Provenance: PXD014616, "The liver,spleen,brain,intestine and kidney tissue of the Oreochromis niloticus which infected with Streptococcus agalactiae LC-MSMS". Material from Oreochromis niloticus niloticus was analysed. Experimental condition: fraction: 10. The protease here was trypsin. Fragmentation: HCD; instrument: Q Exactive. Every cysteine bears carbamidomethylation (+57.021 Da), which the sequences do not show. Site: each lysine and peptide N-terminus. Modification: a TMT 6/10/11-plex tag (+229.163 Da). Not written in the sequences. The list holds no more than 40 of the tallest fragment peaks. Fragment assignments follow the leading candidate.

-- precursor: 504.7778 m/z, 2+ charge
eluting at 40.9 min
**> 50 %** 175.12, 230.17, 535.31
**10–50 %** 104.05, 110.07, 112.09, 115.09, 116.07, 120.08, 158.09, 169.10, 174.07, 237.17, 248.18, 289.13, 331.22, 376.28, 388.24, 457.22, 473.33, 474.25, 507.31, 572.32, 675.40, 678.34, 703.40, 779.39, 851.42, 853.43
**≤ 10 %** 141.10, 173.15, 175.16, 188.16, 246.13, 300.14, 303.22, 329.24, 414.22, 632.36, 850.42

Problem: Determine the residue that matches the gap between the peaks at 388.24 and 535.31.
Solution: Delta = 147.07; match: phenylalanine (F) (residue mass 147.07).

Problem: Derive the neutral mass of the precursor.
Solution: The expression (m/z − 1.00728) × 2 evaluates to 1007.541 Da.

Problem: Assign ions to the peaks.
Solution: 175.12 y1, 474.25 y4, 678.34 y6, 331.22 b1, 388.24 b2, 535.31 b3, 632.36 b4, 703.40 b5, 158.09 y1-NH3, 289.13 y2-NH3, 457.22 y4-NH3, 303.22 a1, 507.31 a3, 675.40 a5, 141.10 int PA-CO, 169.10 int PA, 300.14 int PAM, 104.05 imm. M, 112.09 imm. R-NH3, 120.08 imm. F, 230.17 cleaved tag

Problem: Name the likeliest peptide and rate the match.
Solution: TGFPAMR
Estimated probability: 0.99
Other candidates: none close